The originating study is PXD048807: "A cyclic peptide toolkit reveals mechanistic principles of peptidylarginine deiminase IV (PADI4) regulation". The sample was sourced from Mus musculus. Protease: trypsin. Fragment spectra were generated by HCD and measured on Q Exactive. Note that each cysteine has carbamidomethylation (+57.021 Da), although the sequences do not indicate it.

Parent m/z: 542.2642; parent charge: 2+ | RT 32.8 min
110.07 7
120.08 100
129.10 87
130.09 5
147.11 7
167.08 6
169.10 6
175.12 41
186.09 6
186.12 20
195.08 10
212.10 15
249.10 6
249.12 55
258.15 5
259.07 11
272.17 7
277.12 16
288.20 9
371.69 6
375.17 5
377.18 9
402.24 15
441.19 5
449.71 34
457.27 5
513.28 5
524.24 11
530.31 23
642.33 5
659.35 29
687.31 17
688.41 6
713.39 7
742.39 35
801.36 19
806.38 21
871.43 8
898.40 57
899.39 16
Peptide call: GKPNYFSDR
Estimated confidence: 0.99
Modifications: none | Mass error: -0.6 ppm | Share of listed intensity explained: 42% | Cleavages seen: 5 of 8 | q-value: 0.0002 | Protein: ATP-dependent RNA helicase DDX3Y (Ddx3y, Q62095) | Protein positions: 80-88 | Precursor neutral mass: 1082.514 Da
Peaks accounted for:
110.07 7 <unknown>
120.08 100 <imm(F)>
129.10 87 <unknown>
130.09 5 <unknown>
147.11 7 <unknown>
167.08 6 <unknown>
169.10 6 <b2-NH3>
175.12 41 <y1>
186.09 6 <unknown>
186.12 20 <b2>
195.08 10 <unknown>
212.10 15 <internal PN>
249.10 6 <unknown>
249.12 55 <unknown>
258.15 5 <unknown>
259.07 11 <unknown>
272.17 7 <unknown>
277.12 16 <unknown>
288.20 9 <unknown>
371.69 6 <unknown>
375.17 5 <internal PNY>
377.18 9 <y3>
402.24 15 <unknown>
441.19 5 <y7-NH3 2+>
449.71 34 <y7 2+>
457.27 5 <unknown>
513.28 5 <unknown>
524.24 11 <y4>
530.31 23 <unknown>
642.33 5 <unknown>
659.35 29 <unknown>
687.31 17 <y5>
688.41 6 <unknown>
713.39 7 <unknown>
742.39 35 <unknown>
801.36 19 <unknown>
806.38 21 <unknown>
871.43 8 <unknown>
898.40 57 <y7>
899.39 16 <unknown>
Likely co-fragmented peptide: FEM(ox)EQNLR, 2+, precursor 541.75. Ions: b2 277.12, y2 288.20, y3 402.24, y4 530.31, y5 659.35, y6 806.38